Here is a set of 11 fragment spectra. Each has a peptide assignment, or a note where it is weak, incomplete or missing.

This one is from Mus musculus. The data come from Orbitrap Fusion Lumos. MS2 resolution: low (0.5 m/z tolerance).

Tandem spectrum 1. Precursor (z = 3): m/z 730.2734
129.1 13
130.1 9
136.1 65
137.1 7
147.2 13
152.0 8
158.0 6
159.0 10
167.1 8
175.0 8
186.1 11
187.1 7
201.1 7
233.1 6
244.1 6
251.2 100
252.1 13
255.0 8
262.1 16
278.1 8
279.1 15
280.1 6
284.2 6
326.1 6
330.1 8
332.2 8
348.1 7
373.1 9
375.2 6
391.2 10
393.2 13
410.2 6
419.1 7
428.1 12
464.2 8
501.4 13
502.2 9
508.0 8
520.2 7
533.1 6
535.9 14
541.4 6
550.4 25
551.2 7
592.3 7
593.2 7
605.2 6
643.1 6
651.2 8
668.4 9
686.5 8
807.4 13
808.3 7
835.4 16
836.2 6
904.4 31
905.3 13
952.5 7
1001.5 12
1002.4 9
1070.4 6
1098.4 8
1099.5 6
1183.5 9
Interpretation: DYNASASTIS(ph)PPS(ph)SMEEDK (50%) or DYNASASTIS(ph)PPSS(ph)MEEDK (35%) or something unlisted (15%)
Interpreted peaks for the leading candidate:
147.2 y1 +K
262.1 y2 +D
391.2 y3 +E
520.2 y4 +E
651.2 y5 +M
326.1 y5^2
905.3 y7 +S(ph)S
1002.4 y8 +P
550.4 y9^2 +P
279.1 b2 +DY
393.2 b3 +N
464.2 b4 +A
835.4 b15^2
129.1 y1-H2O
244.1 y2-H2O
373.1 y3-H2O
807.4 y7-H3PO4
904.4 y8-H3PO4
1001.5 y9-H3PO4
501.4 y9-H3PO4^2
541.4 y9-H2O^2
375.2 b3-H2O
605.2 b6-NH3
251.2 a2
136.1 Y immonium
808.3 y7-H3PO4 isotope

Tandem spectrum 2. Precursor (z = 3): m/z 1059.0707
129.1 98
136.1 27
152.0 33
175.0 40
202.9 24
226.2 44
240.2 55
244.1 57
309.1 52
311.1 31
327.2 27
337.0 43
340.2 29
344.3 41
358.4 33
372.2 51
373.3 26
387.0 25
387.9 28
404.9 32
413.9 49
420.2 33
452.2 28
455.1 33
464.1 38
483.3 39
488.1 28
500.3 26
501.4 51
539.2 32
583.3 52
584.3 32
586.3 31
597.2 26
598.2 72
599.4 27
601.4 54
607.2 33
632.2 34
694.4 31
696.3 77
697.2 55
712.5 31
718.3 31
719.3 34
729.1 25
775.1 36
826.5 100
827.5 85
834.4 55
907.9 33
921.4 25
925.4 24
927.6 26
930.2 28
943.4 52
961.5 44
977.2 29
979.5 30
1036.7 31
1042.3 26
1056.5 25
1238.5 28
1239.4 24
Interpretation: not identified

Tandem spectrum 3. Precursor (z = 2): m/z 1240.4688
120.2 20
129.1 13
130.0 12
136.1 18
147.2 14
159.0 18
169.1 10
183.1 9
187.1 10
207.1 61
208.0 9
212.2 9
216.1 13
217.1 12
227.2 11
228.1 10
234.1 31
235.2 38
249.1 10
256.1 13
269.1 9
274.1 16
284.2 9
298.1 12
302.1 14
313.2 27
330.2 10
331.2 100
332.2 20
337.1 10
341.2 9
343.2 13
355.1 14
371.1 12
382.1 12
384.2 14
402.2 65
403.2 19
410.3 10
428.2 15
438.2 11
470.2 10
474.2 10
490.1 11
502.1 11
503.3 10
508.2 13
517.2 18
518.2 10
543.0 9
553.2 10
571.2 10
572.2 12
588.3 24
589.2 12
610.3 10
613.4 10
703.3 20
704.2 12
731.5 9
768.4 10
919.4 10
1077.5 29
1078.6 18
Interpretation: SFFTDGS(ph)LDS(ph)WGTSEDADAPSK (45%) or SFFT(ph)DGSLDS(ph)WGTSEDADAPSK (20%) or SFFT(ph)DGS(ph)LDSWGTSEDADAPSK (10%) or SFFTDGSLDS(ph)WGT(ph)SEDADAPSK (5%)
Taxon: Mus musculus
Interpreted peaks for the leading candidate:
147.2 y1 +K
234.1 y2 +S
331.2 y3 +P
402.2 y4 +A
517.2 y5 +D
588.3 y6 +A
703.3 y7 +D
919.4 y9 +SE
1077.5 y11 +GT
235.2 b2 +SF
382.1 b3 +F
129.1 y1-H2O
216.1 y2-H2O
313.2 y3-H2O
384.2 y4-H2O
207.1 a2
159.0 W immonium
403.2 y4 isotope
589.2 y6 isotope
704.2 y7 isotope
1078.6 y11 isotope

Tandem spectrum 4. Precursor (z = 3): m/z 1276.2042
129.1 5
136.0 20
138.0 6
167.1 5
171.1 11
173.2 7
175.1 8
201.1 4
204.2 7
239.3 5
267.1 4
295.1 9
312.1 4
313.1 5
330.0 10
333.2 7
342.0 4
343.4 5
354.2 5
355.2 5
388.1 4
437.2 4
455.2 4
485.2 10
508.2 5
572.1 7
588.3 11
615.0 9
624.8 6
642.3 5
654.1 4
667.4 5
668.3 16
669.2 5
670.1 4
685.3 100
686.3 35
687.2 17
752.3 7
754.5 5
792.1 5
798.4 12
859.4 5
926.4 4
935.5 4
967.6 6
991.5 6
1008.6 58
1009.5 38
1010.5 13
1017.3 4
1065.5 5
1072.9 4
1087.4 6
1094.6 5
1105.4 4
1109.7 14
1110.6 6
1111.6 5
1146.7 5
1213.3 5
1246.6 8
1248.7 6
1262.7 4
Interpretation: no confident match

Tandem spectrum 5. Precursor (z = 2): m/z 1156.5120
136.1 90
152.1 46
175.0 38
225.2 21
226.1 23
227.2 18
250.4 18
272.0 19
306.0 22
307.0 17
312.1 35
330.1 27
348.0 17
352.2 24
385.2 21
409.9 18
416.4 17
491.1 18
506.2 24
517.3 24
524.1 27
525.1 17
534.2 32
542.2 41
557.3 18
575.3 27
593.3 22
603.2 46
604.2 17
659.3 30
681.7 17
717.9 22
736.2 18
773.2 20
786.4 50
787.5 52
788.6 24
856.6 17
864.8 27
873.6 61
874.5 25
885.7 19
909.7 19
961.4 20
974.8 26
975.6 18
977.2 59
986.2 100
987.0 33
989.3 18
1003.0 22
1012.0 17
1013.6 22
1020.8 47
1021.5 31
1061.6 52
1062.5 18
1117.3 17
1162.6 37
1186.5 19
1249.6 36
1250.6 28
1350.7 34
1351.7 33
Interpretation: SSS(ph)PGAGGGHSTSTSTSPATTLQR (70%) or S(ph)SSPGAGGGHSTSTSTSPATTLQR (15%) or SS(ph)SPGAGGGHSTSTSTSPATTLQR (10%)
Taxon: Mus musculus
Interpreted peaks for the leading candidate:
416.4 y3 +LQR
517.3 y4 +T
786.4 y7 +PAT
1061.6 y10 +STS
1162.6 y11 +T
1249.6 y12 +S
1350.7 y13 +T
986.2 y21^2
175.0 b2 or y1
873.6 y8 or y18^2
1020.8 b23-H3PO4^2 or y22-H3PO4^2
1062.5 y10 isotope
1250.6 y12 isotope
1351.7 y13 isotope

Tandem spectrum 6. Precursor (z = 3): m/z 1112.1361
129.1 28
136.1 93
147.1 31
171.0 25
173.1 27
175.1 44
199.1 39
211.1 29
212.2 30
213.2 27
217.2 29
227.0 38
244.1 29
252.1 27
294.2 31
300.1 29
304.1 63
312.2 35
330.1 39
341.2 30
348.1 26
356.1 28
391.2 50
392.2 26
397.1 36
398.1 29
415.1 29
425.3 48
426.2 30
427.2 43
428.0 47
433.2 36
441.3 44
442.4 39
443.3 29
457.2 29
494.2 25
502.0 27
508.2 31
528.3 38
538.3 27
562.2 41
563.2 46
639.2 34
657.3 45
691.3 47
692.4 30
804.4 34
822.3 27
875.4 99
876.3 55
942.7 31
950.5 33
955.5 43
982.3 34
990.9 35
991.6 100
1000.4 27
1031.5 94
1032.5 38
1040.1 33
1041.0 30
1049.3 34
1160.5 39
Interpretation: no peptide assigned

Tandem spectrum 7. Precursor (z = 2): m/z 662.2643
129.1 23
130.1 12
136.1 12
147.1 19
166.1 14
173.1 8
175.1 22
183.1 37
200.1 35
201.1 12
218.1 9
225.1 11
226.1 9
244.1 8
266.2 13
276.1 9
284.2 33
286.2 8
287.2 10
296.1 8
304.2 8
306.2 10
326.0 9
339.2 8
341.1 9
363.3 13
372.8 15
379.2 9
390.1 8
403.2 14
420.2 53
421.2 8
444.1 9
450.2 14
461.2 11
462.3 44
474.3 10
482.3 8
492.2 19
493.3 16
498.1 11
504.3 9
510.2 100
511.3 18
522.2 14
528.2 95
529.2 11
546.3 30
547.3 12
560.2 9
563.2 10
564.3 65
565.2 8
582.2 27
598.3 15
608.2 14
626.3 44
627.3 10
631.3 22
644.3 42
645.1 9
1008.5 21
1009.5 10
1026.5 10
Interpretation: AQSGTDSS(ph)PEHK (80%) or AQSGTDS(ph)SPEHK (10%)
Taxon: Mus musculus
Interpreted peaks for the leading candidate:
147.1 y1 +K
284.2 y2 +H
510.2 y4 +PE
200.1 b2 +AQ
287.2 b3 +S
560.2 b6 +GTD
129.1 y1-H2O
266.2 y2-H2O
492.2 y4-H2O
1026.5 y10-H3PO4
183.1 b2-NH3
326.0 b4-H2O
511.3 y4 isotope

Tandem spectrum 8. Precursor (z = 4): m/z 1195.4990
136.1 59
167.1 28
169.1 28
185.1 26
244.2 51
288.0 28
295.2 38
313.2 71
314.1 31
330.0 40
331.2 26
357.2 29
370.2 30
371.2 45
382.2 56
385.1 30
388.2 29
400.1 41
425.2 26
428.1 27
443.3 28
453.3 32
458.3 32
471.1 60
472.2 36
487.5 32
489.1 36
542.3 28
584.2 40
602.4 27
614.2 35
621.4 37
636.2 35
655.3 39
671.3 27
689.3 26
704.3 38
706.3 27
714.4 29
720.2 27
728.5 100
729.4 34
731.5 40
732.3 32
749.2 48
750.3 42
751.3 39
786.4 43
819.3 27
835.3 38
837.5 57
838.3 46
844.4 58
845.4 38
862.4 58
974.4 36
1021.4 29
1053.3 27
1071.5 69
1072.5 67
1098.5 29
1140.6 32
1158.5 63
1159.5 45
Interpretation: unidentified

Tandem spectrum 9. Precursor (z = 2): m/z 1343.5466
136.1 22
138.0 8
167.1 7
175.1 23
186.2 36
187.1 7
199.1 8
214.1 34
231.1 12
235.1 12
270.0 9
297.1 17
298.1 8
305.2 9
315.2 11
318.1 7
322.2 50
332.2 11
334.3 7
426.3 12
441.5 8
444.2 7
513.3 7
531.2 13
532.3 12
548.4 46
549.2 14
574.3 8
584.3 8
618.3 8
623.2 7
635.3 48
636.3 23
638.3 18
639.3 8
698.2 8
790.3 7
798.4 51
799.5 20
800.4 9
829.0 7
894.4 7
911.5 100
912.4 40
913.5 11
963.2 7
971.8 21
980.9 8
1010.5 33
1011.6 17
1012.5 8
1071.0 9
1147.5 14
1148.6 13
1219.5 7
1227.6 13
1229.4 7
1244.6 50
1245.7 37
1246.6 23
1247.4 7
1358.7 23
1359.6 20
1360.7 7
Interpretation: NVTESS(ph)SFS(ph)GGDNPHVLYSPEFR (25%) or NVTESS(ph)S(ph)FSGGDNPHVLYSPEFR (25%) or NVTES(ph)SSFS(ph)GGDNPHVLYSPEFR (15%) or NVTES(ph)SS(ph)FSGGDNPHVLYSPEFR (10%) or something unlisted (25%)
Interpreted peaks for the leading candidate:
175.1 y1 +R
322.2 y2 +F
548.4 y4 +PE
635.3 y5 +S
798.4 y6 +Y
911.5 y7 +L
1010.5 y8 +V
1147.5 y9 +H
1244.6 y10 +P
1358.7 y11 +N
214.1 b2 +NV
315.2 b3 +T
444.2 b4 +E
531.2 b5 +S
698.2 b6 +S(ph)
305.2 y2-NH3
618.3 y5-NH3
894.4 y7-NH3
1227.6 y10-NH3
829.0 y15-H3PO4^2
297.1 b3-H2O
426.3 b4-H2O
513.3 b5-H2O
186.2 a2
136.1 Y immonium
549.2 y4 isotope
636.3 y5 isotope
799.5 y6 isotope
912.4 y7 isotope
1011.6 y8 isotope
1245.7 y10 isotope
1359.6 y11 isotope

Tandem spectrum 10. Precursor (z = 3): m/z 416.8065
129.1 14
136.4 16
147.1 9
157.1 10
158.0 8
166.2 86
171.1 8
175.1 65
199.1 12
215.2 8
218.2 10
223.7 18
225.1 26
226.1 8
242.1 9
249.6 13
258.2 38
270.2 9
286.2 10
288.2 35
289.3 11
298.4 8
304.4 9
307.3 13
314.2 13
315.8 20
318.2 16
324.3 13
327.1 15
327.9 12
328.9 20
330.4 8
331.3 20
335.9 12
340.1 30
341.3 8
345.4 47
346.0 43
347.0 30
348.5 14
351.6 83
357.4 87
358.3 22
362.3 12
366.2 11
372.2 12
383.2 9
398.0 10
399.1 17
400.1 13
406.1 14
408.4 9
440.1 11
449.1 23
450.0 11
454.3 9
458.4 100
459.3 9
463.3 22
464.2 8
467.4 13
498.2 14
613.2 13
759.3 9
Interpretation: HSDT(ph)DS(ph)DRR (80%) or HS(ph)DTDS(ph)DRR (15%)
Taxon: Mus musculus
Interpreted peaks for the leading candidate:
175.1 y1 +R
331.3 y2 +R
166.2 y2^2
613.2 y4 +S(ph)D
307.3 y4^2
225.1 b2 +HS
340.1 b3 +D
258.2 y4-H3PO4^2

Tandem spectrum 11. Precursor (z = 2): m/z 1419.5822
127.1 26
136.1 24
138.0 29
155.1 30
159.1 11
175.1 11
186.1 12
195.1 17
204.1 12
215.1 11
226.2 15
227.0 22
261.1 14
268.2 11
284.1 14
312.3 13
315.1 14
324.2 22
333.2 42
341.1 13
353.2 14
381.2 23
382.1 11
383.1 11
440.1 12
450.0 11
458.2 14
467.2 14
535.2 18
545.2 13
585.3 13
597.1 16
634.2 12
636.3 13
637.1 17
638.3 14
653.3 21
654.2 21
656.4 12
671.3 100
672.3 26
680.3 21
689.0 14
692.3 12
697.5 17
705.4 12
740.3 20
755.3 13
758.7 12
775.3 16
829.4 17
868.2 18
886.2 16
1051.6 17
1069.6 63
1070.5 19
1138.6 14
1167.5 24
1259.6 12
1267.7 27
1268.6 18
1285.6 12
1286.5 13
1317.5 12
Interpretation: unknown